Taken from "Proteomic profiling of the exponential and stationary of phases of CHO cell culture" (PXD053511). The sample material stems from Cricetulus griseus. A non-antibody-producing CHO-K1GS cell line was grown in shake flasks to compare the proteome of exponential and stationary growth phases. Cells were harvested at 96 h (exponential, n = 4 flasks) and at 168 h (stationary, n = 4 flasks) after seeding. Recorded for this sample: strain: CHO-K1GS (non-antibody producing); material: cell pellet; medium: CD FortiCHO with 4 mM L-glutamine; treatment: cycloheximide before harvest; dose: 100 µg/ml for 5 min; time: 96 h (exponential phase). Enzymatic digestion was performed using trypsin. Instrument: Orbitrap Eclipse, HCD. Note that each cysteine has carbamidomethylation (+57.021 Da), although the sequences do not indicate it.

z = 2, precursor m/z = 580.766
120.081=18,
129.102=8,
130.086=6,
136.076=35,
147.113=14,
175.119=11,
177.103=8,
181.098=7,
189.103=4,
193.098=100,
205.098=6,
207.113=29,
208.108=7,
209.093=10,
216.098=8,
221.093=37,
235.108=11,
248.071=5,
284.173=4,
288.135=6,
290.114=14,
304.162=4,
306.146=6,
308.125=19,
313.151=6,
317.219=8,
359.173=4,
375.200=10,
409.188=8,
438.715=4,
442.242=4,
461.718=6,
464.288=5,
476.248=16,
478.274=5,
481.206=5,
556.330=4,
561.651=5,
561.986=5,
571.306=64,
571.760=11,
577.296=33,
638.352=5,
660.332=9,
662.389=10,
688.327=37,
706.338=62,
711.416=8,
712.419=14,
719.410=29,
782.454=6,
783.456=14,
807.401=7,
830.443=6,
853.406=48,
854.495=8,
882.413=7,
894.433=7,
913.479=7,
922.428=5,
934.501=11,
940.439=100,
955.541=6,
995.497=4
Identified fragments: [(175.119, "y1"), (940.439, "y7"), (221.093, "b2"), (922.428, "y7-H2O"), (461.718, "y7-H2O 2+"), (193.098, "a2"), (571.760, "precursor-H2O 2+"), (120.081, "immonium F"), (136.076, "immonium Y")]
Leading candidate: GYFTHHDQR (confidence 0.55)
Probable co-eluting peptide: GFTAAGVLSAHK, charge 2, m/z 579.82; its peaks: y1 147.113, b2 205.098, y2 284.173, b3 306.146, y4 442.242, y7 711.416, y8 782.454